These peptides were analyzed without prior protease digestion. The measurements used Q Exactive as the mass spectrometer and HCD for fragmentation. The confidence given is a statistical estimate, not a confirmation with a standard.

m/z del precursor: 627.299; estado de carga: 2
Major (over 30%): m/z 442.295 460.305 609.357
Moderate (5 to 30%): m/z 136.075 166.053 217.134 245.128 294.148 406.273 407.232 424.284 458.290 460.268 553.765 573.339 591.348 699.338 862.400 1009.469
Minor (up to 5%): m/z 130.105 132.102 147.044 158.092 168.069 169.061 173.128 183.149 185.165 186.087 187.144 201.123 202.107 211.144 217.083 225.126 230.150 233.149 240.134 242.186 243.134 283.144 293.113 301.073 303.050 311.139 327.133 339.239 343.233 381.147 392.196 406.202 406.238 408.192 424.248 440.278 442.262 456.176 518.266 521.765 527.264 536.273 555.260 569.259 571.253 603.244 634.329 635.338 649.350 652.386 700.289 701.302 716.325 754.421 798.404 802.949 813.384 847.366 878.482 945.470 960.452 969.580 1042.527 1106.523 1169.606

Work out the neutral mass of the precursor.
M = (m/z − 1.00728) × 2 = 1252.583 Da.

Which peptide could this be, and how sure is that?
FPFYYEIKM[Oxidation] [99%]

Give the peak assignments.
y(1) 166.053, y(2) 294.148, y(3) 407.232, y(4) 536.273, y(5) 699.338, y(6) 862.400, y(7) 1009.469, y(8) 1106.523, y(8)^2 553.765, b(2) 245.128, b(3) 392.196, b(4) 555.260, b(6) 847.366, b(7) 960.452, y(2)-CH4SO 230.150, y(3)-CH4SO 343.233, y(4)-H2O 518.266, y(5)-CH4SO 635.338, y(6)-CH4SO 798.404, y(7)-CH4SO 945.470, y(8)-CH4SO 1042.527, y(8)-CH4SO^2 521.765, a(2) 217.134, a(4) 527.264, internal PFY 408.192, internal YYE 456.176, internal YYEI 569.259, internal PFYY 571.253, internal FYYE 603.244, internal PFYYEI 813.384, imm Y 136.075

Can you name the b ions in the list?
b2, b3, b4, b6 and b7.

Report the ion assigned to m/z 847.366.
The identity of the m/z 847.366 peak is b(6): the first 6 residues (FPFYYE), charge 1+.

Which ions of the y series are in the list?
y1, y2, y3, y4, y5, y6, y7 and y8.